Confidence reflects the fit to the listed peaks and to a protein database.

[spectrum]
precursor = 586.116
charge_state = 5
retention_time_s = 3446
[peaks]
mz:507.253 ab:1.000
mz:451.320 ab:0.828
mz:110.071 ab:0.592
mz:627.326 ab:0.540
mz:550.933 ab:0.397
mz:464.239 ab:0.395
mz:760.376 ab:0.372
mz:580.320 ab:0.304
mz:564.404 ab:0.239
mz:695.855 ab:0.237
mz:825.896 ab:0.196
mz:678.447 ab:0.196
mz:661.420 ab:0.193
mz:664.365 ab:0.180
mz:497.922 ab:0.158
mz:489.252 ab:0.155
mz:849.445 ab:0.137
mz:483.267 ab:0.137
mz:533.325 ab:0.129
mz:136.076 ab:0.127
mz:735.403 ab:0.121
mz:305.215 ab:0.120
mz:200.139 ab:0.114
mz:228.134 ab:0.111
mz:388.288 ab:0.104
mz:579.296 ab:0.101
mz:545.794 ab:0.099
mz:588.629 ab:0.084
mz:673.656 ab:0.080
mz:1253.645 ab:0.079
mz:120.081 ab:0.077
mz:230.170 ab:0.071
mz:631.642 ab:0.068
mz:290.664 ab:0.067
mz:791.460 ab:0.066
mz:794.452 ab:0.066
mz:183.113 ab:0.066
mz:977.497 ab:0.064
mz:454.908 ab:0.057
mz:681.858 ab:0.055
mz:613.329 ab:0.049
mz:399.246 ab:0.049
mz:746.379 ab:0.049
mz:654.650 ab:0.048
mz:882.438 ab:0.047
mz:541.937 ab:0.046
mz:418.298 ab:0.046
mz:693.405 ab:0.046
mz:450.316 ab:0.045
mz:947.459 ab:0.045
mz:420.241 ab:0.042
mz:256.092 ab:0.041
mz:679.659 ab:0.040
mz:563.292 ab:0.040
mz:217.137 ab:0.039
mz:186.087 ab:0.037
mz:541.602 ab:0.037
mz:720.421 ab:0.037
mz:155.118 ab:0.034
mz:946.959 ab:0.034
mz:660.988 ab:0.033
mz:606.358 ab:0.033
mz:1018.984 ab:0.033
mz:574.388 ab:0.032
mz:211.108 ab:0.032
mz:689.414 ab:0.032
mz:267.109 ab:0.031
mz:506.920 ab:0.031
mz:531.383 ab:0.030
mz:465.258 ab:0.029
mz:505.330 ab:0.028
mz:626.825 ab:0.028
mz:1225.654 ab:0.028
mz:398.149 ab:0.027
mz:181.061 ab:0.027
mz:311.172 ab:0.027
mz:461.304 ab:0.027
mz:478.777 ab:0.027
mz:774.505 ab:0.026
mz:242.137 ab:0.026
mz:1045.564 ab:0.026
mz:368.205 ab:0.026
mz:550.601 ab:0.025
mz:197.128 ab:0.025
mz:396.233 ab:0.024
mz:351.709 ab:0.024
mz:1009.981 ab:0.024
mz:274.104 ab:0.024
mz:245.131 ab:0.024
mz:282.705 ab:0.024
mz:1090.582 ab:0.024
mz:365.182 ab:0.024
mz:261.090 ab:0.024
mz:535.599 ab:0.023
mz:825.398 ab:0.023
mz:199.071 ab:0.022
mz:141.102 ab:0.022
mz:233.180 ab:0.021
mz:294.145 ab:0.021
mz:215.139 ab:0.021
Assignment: (+304.21)-TREGNDLYHEMIESGVINLK(+304.21) (prob. 99%)
Mods: a TMTpro tag on the N-terminus and a TMTpro tag on K20
Elemental formula: C115[13C]14H210N30[15N]4O40S
Share of listed intensity explained: 67%
Bond coverage: 12 of 19
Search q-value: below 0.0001
From protein: ATP synthase F(1) complex subunit beta, mitochondrial (ATP5F1B, P06576)
Protein's organism: Homo sapiens
Interpreted peaks: Imm-H (110.07); Imm-Y (136.08); int(IN-CO) (200.14); int(MI-CO) (217.14); int(IN) (228.13); int(MI) (245.13); int(ESG-H2O) (256.09); int(EM) (261.09); int(HE) (267.11); int(ESG) (274.10); y_2²⁺ (282.71); intact tag (305.22); int(HEM) (398.15); y_1 (451.32); b_9³⁺ (464.24); b_6²⁺ (489.25); b_10³⁺ (507.25); b_7²⁺ (545.79); b_11³⁺ (550.93); y_2 (564.40); b_12³⁺ (588.63); b_8²⁺ (627.33); b_13³⁺ (631.64); y_3-NH3 (661.42); y_3 (678.45); b_15³⁺ (679.66); b_9²⁺ (695.86); b_10²⁺ (760.38); y_4-NH3 (774.51); b_11²⁺ (825.90); b_12²⁺ (882.44); b_13²⁺ (946.96); b_13²⁺ isotope (947.46); b_6 (977.50); b_15-H2O²⁺ (1009.98); b_15²⁺ (1018.98); b_7 (1090.58); a_8 (1225.65); b_8 (1253.65)

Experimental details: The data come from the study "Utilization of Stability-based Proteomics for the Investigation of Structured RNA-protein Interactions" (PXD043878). The sample derives from Homo sapiens. Sample conditions: strain: LNCaP; material: nuclear lysate. Peptides were generated by digestion with trypsin. These are HCD spectra acquired on Orbitrap Exploris 480.